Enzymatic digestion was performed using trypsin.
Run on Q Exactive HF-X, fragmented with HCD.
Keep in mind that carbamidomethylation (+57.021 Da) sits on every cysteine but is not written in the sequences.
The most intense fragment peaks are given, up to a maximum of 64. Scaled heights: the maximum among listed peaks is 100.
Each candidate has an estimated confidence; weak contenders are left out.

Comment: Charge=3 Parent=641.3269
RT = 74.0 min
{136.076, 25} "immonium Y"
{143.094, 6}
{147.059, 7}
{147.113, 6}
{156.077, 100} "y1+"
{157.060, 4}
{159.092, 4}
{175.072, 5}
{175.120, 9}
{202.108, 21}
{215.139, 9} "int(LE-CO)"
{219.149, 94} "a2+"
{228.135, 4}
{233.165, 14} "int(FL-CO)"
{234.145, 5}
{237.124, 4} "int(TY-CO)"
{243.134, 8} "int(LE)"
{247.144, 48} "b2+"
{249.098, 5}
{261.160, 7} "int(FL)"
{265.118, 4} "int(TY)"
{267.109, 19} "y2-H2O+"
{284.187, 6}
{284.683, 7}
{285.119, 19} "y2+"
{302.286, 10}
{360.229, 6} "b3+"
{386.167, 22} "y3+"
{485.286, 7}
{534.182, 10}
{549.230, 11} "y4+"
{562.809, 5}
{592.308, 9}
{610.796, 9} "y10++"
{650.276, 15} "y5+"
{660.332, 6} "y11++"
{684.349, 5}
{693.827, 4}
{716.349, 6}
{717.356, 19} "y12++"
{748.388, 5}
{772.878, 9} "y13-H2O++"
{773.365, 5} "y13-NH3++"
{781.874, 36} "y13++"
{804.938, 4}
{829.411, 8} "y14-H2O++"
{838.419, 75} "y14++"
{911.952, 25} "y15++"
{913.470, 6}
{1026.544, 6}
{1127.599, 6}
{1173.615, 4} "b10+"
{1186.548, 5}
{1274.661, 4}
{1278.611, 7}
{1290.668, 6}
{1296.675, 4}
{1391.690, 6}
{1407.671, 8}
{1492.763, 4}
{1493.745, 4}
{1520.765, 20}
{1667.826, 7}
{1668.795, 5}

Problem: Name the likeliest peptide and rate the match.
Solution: VFLENVIRDSVTYTEH (high)